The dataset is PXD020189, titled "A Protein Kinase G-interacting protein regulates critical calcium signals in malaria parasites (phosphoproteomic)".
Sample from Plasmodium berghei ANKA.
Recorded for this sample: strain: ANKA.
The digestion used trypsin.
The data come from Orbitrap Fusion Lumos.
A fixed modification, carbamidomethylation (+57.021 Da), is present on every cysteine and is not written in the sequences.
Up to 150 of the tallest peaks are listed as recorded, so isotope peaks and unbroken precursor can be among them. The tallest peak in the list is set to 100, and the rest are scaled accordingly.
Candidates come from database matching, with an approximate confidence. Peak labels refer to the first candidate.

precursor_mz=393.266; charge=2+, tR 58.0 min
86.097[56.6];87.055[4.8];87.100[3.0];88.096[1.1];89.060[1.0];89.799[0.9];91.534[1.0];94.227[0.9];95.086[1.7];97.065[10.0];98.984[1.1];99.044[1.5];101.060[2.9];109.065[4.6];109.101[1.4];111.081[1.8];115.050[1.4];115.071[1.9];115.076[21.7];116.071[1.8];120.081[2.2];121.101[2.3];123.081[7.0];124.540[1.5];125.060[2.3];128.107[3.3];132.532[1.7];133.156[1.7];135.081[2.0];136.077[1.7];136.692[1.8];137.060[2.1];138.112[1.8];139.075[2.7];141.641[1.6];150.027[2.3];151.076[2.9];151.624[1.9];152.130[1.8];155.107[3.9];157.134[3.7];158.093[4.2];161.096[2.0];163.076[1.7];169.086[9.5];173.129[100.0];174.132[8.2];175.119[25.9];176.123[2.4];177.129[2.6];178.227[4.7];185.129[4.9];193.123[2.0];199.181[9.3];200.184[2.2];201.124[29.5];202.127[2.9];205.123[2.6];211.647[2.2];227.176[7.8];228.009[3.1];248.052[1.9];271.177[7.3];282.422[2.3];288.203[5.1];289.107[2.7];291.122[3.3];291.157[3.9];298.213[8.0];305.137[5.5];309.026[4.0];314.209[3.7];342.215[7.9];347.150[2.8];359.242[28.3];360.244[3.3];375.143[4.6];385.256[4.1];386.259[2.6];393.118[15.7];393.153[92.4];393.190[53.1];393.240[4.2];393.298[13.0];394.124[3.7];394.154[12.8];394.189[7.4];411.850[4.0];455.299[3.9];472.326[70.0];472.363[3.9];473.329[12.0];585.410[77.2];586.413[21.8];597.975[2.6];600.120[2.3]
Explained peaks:
175.12,y1 +R
288.20,y2 +I
359.24,y3 +A
472.33,y4 +L
585.41,y5 +I
201.12,b2 +SL
314.21,b3 +I
158.09,y1-NH3
271.18,y2-NH3
342.22,y3-NH3
455.30,y4-NH3
173.13,a2
157.13,int LA-CO
185.13,int LA
199.18,int LI-CO
227.18,int LI
298.21,int ILA
86.10,imm. L/I
87.10,imm. L/I M+1
174.13,a2 M+1
176.12,y1 M+1
200.18,int LI-CO M+1
202.13,b2 M+1
360.24,y3 M+1
473.33,y4 M+1
586.41,y5 M+1
Possible identities:
#1 SLILAIR (95%)
PTMs: none | Calculated monoisotopic mass: 784.5171 Da | Matched intensity: 56% | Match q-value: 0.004 | Stretches of unproven order: S1-L2